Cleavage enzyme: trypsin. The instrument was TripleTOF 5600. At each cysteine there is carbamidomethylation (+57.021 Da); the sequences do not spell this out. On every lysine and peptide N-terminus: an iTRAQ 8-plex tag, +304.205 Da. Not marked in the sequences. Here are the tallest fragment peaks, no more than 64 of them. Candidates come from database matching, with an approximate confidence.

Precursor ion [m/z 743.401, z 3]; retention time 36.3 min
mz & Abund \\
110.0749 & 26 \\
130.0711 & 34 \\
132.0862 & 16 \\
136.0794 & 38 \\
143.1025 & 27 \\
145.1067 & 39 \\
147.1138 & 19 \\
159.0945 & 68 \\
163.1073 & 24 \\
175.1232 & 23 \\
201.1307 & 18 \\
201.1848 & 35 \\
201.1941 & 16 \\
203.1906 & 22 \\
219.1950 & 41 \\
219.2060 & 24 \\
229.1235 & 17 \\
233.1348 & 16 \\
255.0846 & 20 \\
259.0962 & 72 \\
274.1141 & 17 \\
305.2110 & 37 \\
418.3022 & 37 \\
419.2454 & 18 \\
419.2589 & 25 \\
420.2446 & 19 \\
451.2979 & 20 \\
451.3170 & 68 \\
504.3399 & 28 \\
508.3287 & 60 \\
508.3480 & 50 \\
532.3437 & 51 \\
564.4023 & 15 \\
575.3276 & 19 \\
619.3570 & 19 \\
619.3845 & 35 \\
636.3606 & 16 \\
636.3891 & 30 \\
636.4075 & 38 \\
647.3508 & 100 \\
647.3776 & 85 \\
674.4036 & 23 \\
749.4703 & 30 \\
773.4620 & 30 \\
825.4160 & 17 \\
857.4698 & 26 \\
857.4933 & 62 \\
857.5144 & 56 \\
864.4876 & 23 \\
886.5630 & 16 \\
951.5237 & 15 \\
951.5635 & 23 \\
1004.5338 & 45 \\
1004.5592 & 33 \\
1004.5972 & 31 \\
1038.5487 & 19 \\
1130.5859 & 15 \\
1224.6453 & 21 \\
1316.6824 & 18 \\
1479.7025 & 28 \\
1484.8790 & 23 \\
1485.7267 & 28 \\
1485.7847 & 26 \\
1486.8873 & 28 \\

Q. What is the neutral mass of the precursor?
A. Taking the proton mass 1.00728 off the m/z and then multiplying by 3 gives 2227.181 Da.

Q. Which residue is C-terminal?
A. K = lysine.

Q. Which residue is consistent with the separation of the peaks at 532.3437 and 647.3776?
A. The residue matching the gap of 115.0339 is aspartate (D), residue mass 115.0269.

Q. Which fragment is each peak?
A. imm(W) 159.0945; cleaved tag 305.2110; b1 419.2589; y1 451.3170; a2 504.3399; y2 508.3480; b2 532.3437; a3 619.3570; y3 636.3891; b3 647.3776; y4 749.4703; b5 857.4933; y5 864.4876; y6 951.5237; b6 1004.5592; y7 1038.5487; y8 1224.6453

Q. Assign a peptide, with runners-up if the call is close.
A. NIDPIFWSSDIQGK - near certain, 99%